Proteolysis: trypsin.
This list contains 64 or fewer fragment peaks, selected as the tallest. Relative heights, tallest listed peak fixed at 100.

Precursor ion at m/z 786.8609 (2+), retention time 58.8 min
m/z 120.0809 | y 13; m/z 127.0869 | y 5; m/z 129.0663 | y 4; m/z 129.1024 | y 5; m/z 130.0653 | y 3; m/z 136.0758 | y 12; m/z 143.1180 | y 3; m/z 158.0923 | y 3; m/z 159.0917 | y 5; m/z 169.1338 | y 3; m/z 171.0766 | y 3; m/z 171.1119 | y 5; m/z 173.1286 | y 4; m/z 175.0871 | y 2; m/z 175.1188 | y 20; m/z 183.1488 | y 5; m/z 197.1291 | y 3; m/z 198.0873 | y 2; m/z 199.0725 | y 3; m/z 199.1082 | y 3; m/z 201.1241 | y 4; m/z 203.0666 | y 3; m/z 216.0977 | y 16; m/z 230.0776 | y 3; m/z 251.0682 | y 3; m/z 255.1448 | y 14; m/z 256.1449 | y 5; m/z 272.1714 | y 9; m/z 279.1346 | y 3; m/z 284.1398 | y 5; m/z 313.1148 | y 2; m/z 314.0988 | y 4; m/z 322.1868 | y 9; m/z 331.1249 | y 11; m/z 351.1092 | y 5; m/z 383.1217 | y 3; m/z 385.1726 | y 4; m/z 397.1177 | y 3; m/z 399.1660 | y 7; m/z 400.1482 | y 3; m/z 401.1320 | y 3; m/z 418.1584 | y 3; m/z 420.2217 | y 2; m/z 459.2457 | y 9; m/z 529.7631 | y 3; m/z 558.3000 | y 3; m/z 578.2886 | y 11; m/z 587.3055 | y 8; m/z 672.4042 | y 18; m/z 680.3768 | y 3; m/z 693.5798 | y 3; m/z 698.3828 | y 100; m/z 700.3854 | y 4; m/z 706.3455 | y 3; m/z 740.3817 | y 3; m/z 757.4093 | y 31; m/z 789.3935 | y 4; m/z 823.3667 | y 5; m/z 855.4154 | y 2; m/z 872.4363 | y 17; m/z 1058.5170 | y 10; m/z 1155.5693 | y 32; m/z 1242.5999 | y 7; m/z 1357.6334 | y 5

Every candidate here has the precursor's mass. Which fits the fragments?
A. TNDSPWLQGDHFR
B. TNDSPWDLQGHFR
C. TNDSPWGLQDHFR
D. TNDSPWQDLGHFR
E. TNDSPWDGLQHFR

The answer is E, TNDSPWDGLQHFR. Matched b and y ions by option: 13 for A, 14 for B, 13 for C, 13 for D and 16 for E.

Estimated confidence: near certain, 99%
Fragment matches:
120.0809 imm F
143.1180 int(GL-CO)
158.0923 y1-NH3
159.0917 imm W
171.1119 int(GL)
175.1188 y1
198.0873 b2-H2O
199.0725 b2-NH3
203.0666 int(DS)
216.0977 b2
230.0776 int(ND)
256.1449 int(PW-CO)
284.1398 int(PW)
313.1148 b3-H2O
314.0988 b3-NH3
322.1868 y2
331.1249 b3
399.1660 int(PWD)
400.1482 b4-H2O
401.1320 b4-NH3
418.1584 b4
459.2457 y3
529.7631 y8^2
578.2886 y9^2
587.3055 y4
700.3854 y5
740.3817 y6-NH3
757.4093 y6
855.4154 y7-NH3
872.4363 y7
1058.5170 y8
1155.5693 y9
1242.5999 y10
1357.6334 y11